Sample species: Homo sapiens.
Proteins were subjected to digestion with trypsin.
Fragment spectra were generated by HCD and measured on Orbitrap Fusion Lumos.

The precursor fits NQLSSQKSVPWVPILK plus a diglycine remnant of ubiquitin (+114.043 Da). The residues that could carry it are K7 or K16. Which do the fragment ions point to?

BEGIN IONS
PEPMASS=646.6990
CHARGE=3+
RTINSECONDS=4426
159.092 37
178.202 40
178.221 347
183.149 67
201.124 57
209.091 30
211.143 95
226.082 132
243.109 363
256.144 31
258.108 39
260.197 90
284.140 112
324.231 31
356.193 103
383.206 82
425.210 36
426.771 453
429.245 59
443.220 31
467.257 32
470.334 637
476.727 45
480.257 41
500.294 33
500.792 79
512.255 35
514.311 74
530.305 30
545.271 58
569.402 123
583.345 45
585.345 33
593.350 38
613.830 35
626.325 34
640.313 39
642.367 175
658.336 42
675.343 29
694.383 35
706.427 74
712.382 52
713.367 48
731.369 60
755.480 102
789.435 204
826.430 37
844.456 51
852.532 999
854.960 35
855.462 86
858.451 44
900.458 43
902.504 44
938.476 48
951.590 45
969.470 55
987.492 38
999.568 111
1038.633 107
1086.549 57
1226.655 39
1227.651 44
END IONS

The modification is located at K7, i.e. NQLSSQK(gg)SVPWVPILK. The signal assigned to y7 2+ at 426.771, y4 at 470.334 and y7 at 852.532 is compatible with K7 and not with K16.

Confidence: almost certain
Fragment matches: 159.092 -> immonium W, 183.149 -> internal PI-CO, 201.124 -> internal LS, 211.143 -> internal PI, 226.082 -> b2-NH3, 243.109 -> b2, 256.144 -> internal PW-CO, 260.197 -> y2, 284.140 -> internal PW, 356.193 -> b3, 383.206 -> internal VPW, 425.210 -> b4-H2O, 426.771 -> y7 2+, 429.245 -> internal K(gg)SV, 443.220 -> b4, 470.334 -> y4, 480.257 -> internal PWVP, 545.271 -> internal SSQK(gg), 569.402 -> y5, 706.427 -> internal PWVPIL, 755.480 -> y6, 852.532 -> y7, 900.458 -> b7, 969.470 -> b8-H2O, 987.492 -> b8, 1038.633 -> y9, 1086.549 -> b9